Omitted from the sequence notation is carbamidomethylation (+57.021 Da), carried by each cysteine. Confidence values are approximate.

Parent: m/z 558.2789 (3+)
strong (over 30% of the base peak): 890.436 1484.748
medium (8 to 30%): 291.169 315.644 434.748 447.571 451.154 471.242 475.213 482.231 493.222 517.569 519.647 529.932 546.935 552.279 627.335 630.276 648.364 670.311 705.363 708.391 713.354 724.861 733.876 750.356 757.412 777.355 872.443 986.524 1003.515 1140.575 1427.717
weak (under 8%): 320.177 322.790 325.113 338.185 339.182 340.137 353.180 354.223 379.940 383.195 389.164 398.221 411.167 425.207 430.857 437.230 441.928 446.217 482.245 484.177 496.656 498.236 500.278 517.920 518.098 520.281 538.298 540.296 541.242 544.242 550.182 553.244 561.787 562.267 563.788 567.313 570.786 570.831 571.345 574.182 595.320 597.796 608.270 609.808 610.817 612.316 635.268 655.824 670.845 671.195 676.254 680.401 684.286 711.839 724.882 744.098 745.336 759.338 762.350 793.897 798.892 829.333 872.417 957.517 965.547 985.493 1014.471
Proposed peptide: STGSSLHILFHSDGSK
Posterior probability: 99%
Alternatives: none found
Elemental formula: C72H113N21O25 | Theoretical neutral mass: 1671.8216 Da | Precursor error: -4.0 ppm | Explained intensity: 45% | Bonds covered: 11 of 15 | Source protein: Inactive serine protease PAMR1 (PAMR1, Q5E9P5) | Residues: 209-224 | Residues the ladder does not order: S1-T2, S12-D13, G14-K16
Fragment assignments: 291.17 = y3, 493.22 = y5, 630.28 = y6, 315.64 = y6^2, 777.36 = y7, 890.44 = y8, 1003.52 = y9, 1140.58 = y10, 570.79 = y10^2, 627.34 = y11^2, 670.85 = y12^2, 1427.72 = y13, 1484.75 = y14, 670.31 = b7, 389.16 = y4-NH3, 475.21 = y5-H2O, 759.34 = y7-H2O, 872.42 = y8-H2O, 985.49 = y9-H2O, 561.79 = y10-H2O^2, 562.27 = y10-NH3^2, 705.36 = y13-H2O^2, 733.88 = y14-H2O^2, 383.20 = b8-H2O^2, 552.28 = prec-H2O^3

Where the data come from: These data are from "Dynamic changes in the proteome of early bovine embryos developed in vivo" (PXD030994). Species of origin: Bos taurus. Sample conditions: strain: Holstein (donor dams); material: pooled embryos; setting: developed in vivo; time: 8-12 cell stage. Cleavage enzyme: trypsin. The data come from timsTOF Pro.